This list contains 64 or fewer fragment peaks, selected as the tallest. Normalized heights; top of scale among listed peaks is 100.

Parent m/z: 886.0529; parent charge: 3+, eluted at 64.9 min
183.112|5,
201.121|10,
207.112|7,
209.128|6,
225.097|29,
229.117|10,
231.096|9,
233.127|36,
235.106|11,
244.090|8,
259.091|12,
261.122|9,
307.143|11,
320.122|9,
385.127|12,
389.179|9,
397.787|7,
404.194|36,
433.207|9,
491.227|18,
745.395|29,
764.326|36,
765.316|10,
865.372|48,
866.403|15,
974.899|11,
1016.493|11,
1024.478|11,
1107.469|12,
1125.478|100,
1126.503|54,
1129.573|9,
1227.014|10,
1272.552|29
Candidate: YAQDFGLVEEAC[+57.0215]FPYTGTDSPC[+57.0215]K via the M+1 peak
Reliability: 0.90
Modifications: carbamidomethylation on C12 and carbamidomethylation on C22
Theoretical neutral mass: 2654.1305 Da
Source protein: Dipeptidyl peptidase 1 (CTSC, P53634)
Residues: 310-332
Assignments: internal-VE-CO (201.121) | a2 (207.112) | internal-VE (229.117) | internal-EE-CO (231.096) | internal-PY-CO (233.127) | b2 (235.106) | internal-QD (244.090) | internal-EE (259.091) | internal-PY (261.122) | y2 (307.143) | internal-DFG (320.122) | y3 (404.194) | internal-DFGL (433.207) | y4 (491.227) | y7 (764.326) | y8 (865.372) | y10-H2O (1107.469) | y10 (1125.478) | y11 (1272.552)

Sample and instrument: Sample origin: Homo sapiens. The sample: material: urine; method: MStern blot, Q Exactive, 75 min gradient, DDA. Protease: trypsin. Fragmentation | HCD.